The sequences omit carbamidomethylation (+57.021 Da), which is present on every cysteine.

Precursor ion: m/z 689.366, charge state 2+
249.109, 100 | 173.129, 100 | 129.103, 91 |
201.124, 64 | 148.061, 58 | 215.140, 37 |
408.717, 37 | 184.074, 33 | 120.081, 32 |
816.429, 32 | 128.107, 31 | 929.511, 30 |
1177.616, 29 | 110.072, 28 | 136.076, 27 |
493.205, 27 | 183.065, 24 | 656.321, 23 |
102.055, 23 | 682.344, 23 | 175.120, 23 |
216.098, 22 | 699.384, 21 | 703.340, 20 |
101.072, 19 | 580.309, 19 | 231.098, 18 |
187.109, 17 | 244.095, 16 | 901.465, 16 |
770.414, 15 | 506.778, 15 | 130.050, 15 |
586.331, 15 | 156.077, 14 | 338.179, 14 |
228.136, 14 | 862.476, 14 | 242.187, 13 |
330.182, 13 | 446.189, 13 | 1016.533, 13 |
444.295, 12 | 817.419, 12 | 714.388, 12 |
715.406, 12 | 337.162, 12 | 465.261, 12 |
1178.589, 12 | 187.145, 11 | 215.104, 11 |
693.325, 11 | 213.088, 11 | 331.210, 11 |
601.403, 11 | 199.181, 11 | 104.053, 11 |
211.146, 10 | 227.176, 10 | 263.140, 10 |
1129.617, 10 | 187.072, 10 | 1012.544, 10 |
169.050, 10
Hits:
1) VTPEEHPILLTE [75%]
Interpreted peaks:
249.109, 100 (y2) | 173.129, 100 (a2) | 129.103, 91 (?) |
201.124, 64 (b2) | 148.061, 58 (y1) | 215.140, 37 (?) |
408.717, 37 (?) | 184.074, 33 (?) | 120.081, 32 (?) |
816.429, 32 (?) | 128.107, 31 (?) | 929.511, 30 (?) |
1177.616, 29 (y10) | 110.072, 28 (Imm-H) | 136.076, 27 (?) |
493.205, 27 (internal PEEH) | 183.065, 24 (?) | 656.321, 23 (?) |
102.055, 23 (Imm-E) | 682.344, 23 (?) | 175.120, 23 (?) |
216.098, 22 (?) | 699.384, 21 (?) | 703.340, 20 (internal PEEHPI) |
101.072, 19 (?) | 580.309, 19 (y10-18(2+)) | 231.098, 18 (y2-18) |
187.109, 17 (?) | 244.095, 16 (?) | 901.465, 16 (?) |
770.414, 15 (?) | 506.778, 15 (?) | 130.050, 15 (y1-18) |
586.331, 15 (?) | 156.077, 14 (?) | 338.179, 14 (?) |
228.136, 14 (?) | 862.476, 14 (?) | 242.187, 13 (?) |
330.182, 13 (?) | 446.189, 13 (?) | 1016.533, 13 (?) |
444.295, 12 (?) | 817.419, 12 (?) | 714.388, 12 (?) |
715.406, 12 (?) | 337.162, 12 (?) | 465.261, 12 (?) |
1178.589, 12 (?) | 187.145, 11 (?) | 215.104, 11 (?) |
693.325, 11 (b6) | 213.088, 11 (?) | 331.210, 11 (?) |
601.403, 11 (?) | 199.181, 11 (?) | 104.053, 11 (?) |
211.146, 10 (?) | 227.176, 10 (?) | 263.140, 10 (?) |
1129.617, 10 (b10) | 187.072, 10 (?) | 1012.544, 10 (?) |
169.050, 10 (?)

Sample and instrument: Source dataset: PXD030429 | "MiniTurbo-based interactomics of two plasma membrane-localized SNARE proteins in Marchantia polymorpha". Origin (species): Marchantia polymorpha. The digesting enzyme was trypsin. Spectra were recorded on Q Exactive using HCD fragmentation.